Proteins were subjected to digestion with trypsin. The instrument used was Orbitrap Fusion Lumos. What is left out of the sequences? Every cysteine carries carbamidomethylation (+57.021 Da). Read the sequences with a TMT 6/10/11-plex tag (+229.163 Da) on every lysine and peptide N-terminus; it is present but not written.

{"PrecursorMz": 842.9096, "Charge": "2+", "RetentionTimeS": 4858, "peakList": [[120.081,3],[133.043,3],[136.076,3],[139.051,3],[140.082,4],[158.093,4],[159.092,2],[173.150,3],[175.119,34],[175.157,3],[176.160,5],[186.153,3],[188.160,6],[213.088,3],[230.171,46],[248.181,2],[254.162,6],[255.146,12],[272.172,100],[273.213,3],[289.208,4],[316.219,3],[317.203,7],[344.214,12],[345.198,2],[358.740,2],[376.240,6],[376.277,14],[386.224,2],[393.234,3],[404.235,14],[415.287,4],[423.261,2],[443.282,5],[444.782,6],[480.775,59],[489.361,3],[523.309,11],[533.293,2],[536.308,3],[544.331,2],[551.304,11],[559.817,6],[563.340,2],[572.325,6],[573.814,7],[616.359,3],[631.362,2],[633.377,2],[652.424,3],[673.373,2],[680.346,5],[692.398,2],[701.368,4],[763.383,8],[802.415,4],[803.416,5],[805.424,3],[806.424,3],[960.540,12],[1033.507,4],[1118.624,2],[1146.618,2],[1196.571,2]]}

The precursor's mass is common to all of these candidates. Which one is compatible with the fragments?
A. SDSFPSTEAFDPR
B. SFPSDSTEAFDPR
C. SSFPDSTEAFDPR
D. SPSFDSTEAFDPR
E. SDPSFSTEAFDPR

The answer is C, SSFPDSTEAFDPR. Count the b and y ions that match: 4 for A, 4 for B, 6 for C, 4 for D and 4 for E.

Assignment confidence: 0.99
Assigned peaks: Imm-F at 120.08; y1-17 at 158.09; y1 at 175.12; int(PD) at 213.09; intact tag at 230.17; y2-18 at 254.16; y2-17 at 255.15; y2 at 272.17; a1 at 289.21; b1 at 317.20; a2 at 376.24; b2-18 at 386.22; b2 at 404.24; a3 at 523.31; b3-18 at 533.29; b3 at 551.30; b5 at 763.38